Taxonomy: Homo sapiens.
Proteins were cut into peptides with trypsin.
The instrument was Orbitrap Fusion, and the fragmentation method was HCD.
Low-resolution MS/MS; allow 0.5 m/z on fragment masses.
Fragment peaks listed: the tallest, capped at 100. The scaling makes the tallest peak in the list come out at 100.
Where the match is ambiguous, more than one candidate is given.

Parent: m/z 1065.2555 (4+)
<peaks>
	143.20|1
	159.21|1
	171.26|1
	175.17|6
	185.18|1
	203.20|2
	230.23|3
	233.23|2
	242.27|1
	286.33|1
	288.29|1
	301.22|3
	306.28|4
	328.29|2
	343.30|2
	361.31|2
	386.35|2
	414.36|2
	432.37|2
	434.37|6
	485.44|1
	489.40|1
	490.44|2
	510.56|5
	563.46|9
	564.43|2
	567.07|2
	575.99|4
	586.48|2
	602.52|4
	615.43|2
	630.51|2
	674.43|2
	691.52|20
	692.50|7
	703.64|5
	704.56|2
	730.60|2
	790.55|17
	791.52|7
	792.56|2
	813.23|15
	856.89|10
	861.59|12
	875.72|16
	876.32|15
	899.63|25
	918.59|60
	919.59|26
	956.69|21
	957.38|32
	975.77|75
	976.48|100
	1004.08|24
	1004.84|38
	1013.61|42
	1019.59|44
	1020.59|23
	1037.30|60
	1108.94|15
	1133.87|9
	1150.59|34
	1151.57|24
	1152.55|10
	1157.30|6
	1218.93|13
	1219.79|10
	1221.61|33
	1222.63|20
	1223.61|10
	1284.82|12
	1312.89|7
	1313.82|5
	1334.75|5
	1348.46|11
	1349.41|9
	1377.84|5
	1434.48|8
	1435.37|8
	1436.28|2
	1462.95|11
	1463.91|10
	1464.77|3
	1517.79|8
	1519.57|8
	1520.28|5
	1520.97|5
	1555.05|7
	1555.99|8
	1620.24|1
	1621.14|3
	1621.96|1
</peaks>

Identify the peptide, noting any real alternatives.
IDRTMIGEPMNFVHLTHIGSGEMGAGDGLAMTGAVQEQMR [99%]

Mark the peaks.
976.48: y19^2+
975.77: b28^3+
1037.30: b30^3+
918.59: y8
1019.59: y9
1013.61: b9
1004.84: y20^2+
1150.59: y10
1221.61: y11
919.59: y8 isotope
1151.57: y10 isotope
1020.59: y9 isotope
956.69: b27^3+
1222.63: y11 isotope
691.52: y5
790.55: y6
875.72: b24^3+
1218.93: b22^2+
861.59: y7
1348.46: b25^2+
1462.95: b28^2+
856.89: b23^3+
1133.87: y23^2+
563.46: y4
1434.48: b27^2+
1519.57: b29^2+
1555.05: b30^2+
1312.89: b24^2+
692.50: y5 isotope
791.52: y6 isotope
175.17: y1
434.37: y3
703.64: b12^2+
510.56: y9^2+
1334.75: y12
575.99: y10^2+
306.28: y2
730.60: b6
564.43: y4 isotope
674.43: y5-NH3

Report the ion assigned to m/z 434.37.
For m/z 434.37, the assignment is y3: the last 3 residues (QMR), charge 1+.

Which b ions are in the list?
b6, b9, b12, b22, b23, b24, b25, b27, b28, b29 and b30.